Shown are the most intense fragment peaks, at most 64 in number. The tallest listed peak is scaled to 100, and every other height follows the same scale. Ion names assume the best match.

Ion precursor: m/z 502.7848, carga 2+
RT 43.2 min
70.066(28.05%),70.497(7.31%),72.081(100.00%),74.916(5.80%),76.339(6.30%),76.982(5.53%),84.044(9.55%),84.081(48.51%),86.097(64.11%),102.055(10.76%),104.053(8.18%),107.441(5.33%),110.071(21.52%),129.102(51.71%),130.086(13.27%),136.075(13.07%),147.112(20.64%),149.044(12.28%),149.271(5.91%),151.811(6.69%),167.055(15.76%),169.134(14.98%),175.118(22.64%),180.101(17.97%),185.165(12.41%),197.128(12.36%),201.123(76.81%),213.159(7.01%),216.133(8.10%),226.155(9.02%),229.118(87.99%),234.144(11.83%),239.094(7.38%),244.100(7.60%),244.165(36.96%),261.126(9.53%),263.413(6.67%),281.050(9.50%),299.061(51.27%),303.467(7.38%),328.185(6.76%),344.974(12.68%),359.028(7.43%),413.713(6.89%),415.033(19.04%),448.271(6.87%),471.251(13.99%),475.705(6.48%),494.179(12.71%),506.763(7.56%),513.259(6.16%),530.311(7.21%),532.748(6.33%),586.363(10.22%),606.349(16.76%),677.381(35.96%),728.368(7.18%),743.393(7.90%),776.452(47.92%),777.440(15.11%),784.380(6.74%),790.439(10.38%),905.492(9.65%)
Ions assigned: {"147.112": "y1", "234.144": "y2", "448.271": "y4", "606.349": "y6", "677.381": "y7", "776.452": "y8", "905.492": "y9", "229.118": "b2", "328.185": "b3", "129.102": "y1-H2O", "130.086": "y1-NH3", "216.133": "y2-H2O", "201.123": "a2", "72.081": "imm. V", "84.044": "imm. E-H2O", "84.081": "imm. K-NH3", "86.097": "imm. L/I", "102.055": "imm. E"}
Best candidate: VEVASATLSK - 0.99
Modified residues: none | Molecular formula: C43H77N11O16 | Calculated mass: 1003.5550 Da | Precursor mass error: +0.1 ppm | Bonds covered: 7 of 9 | Source protein: Phage protein (BATR1942_03660, A0ABN3ZBW3) | Location: 6-15 | Measured neutral mass: 1003.555 Da | Order taken from the database: S5-A6, T7-L8

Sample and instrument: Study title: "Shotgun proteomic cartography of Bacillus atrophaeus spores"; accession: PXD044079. The sample was obtained from Bacillus atrophaeus ATCC 9372. Conditions of this sample: strain: ATCC 9372; material: spores; extract: SDS-PAGE single band, trypsin digest. Protein digestion was performed with trypsin. Instrument of acquisition: Q Exactive HF.